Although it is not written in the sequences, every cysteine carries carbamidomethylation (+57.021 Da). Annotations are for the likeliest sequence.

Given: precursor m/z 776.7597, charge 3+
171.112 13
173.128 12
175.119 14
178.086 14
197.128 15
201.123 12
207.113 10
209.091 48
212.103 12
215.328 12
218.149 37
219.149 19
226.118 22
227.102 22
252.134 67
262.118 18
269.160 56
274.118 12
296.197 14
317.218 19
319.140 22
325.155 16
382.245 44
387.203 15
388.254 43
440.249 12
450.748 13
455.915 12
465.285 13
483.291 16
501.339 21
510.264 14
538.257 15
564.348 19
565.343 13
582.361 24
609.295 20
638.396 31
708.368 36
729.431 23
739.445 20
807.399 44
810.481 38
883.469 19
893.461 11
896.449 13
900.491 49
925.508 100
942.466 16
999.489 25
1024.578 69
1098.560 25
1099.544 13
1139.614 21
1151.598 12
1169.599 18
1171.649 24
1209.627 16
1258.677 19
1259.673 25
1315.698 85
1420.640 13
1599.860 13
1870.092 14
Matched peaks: 171.112 (int(GL)); 201.123 (y2-NH3); 218.149 (y2); 252.134 (b2-NH3); 262.118 (int(FN)); 269.160 (b2); 317.218 (y3); 319.140 (int(FNG)); 382.245 (b3); 388.254 (y4); 450.748 (b8++); 465.285 (b4-H2O); 483.291 (b4); 501.339 (y5); 564.348 (b5-H2O); 582.361 (b5); 638.396 (y6); 729.431 (b6); 739.445 (y7); 810.481 (y8); 883.469 (b8-NH3); 900.491 (b8); 925.508 (y9); 1024.578 (y10); 1139.614 (b11-H2O); 1171.649 (y11); 1258.677 (y12); 1259.673 (y12 iso1); 1315.698 (y13); 1599.860 (y16)
Proposed peptides:
1. (+26.02)-NKITVFNGLGSFVDATHIAVAK: fairly high
Monoisotopic mass: 2327.2638 Da; Mass error: -2.8 ppm; Backbone bonds with an ion: 18 of 21; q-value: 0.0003; Source protein: Dihydrolipoyl dehydrogenase (Fjoh_2133, A5FI10); Location: 106-127; Protein's organism: Flavobacterium johnsoniae; Neutral mass: 2327.257 Da; Order not fixed by the main ion series: N1-K2, N7-G8, A21-K22

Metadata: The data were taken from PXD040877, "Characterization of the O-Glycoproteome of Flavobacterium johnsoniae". The sample under study is from Flavobacterium johnsoniae UW101. Sample details: strain: UW101; extract: SDS-PAGE gel bands, trypsin digest. Digestion: trypsin. MS/MS acquired on Orbitrap Fusion Lumos.